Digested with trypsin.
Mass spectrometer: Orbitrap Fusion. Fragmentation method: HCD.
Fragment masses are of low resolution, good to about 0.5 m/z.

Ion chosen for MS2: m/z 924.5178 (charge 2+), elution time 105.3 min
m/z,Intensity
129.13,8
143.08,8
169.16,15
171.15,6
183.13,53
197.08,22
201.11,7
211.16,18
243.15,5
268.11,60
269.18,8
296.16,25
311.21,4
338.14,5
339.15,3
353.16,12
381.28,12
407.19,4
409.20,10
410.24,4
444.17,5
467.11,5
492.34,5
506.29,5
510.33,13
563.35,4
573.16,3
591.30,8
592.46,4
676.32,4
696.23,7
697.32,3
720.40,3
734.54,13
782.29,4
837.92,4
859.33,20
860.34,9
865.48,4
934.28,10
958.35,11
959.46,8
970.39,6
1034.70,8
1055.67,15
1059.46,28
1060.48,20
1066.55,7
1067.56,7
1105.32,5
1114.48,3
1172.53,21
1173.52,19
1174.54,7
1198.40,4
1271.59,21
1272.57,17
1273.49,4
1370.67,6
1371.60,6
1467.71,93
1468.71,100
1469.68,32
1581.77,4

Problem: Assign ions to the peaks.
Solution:
m/z 143.08: a2
m/z 171.15: b2
m/z 268.11: b3
m/z 353.16: a4
m/z 381.28: b4
m/z 492.34: y4-18
m/z 510.33: y4
m/z 676.32: b7
m/z 696.23: y6
m/z 697.32: y6 isotope
m/z 734.54: y13(2+)
m/z 859.33: y7
m/z 860.34: y7 isotope
m/z 958.35: y8
m/z 959.46: y8 isotope
m/z 1059.46: y9
m/z 1060.48: y9 isotope
m/z 1172.53: y10
m/z 1173.52: y10 isotope
m/z 1271.59: y11
m/z 1272.57: y11 isotope
m/z 1370.67: y12
m/z 1371.60: y12 isotope
m/z 1467.71: y13
m/z 1468.71: y13 isotope
m/z 1581.77: b15

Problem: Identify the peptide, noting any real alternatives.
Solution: GLPIPVVITVYADRSFT
ID confidence: 99%

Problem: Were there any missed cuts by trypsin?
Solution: 1 (after R14).

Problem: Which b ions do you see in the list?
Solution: b2, b3, b4, b7 and b15.